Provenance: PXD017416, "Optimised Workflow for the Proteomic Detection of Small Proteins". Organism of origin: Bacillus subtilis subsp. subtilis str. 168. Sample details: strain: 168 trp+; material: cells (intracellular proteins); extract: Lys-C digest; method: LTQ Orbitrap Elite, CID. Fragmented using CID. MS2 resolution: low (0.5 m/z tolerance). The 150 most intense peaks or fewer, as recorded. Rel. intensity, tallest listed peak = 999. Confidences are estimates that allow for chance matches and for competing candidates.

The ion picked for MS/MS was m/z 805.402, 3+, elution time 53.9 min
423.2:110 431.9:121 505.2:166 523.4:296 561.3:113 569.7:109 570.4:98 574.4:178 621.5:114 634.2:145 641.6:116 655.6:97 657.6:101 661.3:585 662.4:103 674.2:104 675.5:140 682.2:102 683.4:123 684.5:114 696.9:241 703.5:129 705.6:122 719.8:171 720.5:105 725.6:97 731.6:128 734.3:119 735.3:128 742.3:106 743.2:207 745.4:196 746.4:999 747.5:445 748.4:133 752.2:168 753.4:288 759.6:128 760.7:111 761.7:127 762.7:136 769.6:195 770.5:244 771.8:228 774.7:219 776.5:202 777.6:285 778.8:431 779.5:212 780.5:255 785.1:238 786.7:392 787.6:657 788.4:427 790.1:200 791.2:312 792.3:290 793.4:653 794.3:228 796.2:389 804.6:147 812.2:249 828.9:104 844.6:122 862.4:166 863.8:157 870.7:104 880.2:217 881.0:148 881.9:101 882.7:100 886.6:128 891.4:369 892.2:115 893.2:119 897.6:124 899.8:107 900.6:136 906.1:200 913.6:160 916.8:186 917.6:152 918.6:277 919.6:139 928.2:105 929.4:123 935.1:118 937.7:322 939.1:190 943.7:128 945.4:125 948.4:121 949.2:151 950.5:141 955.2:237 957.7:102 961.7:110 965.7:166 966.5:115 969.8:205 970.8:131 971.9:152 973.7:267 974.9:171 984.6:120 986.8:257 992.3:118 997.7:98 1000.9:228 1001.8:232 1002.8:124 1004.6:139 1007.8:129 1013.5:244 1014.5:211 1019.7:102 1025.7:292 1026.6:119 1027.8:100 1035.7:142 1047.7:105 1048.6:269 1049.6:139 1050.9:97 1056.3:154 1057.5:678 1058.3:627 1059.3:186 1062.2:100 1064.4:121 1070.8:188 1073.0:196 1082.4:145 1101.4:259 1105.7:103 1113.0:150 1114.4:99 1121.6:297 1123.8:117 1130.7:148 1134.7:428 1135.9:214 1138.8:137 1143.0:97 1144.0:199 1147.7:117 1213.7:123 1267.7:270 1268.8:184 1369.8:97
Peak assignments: 1048.6 = y8 | 1147.7 = y9 +V | 574.4 = y9^2 | 661.3 = b5 | 862.4 = b7 +NS | 1025.7 = b8 +Y | 1267.7 = b10 +LE | 949.2 = b15^2 | 1070.8 = b17^2 +EN | 1134.7 = b18^2 +Q | 662.4 = b5 isotope | 1026.6 = b8 isotope | 1049.6 = y8 isotope | 1268.8 = b10 isotope
Potential peptides:
1) (+26.02)-LFRFANSYLEVMNERENQK | likely, 75%
Neutral mass: 2413.184 Da